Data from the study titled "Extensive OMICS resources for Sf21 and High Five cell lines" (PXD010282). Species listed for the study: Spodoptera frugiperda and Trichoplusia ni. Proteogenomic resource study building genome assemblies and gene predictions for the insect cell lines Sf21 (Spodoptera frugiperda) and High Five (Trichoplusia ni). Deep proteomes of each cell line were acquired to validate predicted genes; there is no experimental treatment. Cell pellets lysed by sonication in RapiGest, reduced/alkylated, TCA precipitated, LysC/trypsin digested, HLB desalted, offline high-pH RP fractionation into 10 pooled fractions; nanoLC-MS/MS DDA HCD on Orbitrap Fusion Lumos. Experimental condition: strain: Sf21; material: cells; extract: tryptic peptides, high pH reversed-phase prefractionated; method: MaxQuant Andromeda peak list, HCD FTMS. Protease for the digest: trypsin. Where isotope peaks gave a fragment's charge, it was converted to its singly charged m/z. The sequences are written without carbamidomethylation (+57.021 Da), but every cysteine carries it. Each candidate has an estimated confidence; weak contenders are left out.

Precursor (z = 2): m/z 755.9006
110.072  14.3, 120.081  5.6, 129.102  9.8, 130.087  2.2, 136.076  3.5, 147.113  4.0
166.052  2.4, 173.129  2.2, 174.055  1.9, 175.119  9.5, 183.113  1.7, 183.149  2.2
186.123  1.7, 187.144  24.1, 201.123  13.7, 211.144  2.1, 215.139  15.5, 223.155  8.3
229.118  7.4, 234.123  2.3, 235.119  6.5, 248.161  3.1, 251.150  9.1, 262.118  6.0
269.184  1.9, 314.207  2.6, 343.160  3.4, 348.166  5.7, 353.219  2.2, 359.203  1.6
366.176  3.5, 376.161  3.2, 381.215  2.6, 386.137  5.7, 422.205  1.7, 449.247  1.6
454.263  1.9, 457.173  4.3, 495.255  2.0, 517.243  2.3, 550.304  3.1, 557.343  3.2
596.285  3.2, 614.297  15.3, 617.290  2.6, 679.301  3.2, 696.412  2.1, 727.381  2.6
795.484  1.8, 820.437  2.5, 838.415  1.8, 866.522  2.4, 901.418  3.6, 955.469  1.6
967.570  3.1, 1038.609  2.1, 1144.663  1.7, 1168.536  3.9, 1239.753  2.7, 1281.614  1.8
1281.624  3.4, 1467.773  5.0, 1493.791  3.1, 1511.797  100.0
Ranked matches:
1. TIVENVQLPHTLM(ox) | uncertain
2. TIVENVQLPH(ox)TLM | outside chance
Localization is not certain.
Peak identities (best match): 110.072 imm(H); 166.052 y1; 187.144 a2; 215.139 b2; 314.207 b3; 343.160 internal-VEN; 449.247 internal-LPHT; 517.243 y4; 596.285 y5-18; 614.297 y5; 727.381 y6; 838.415 y7-17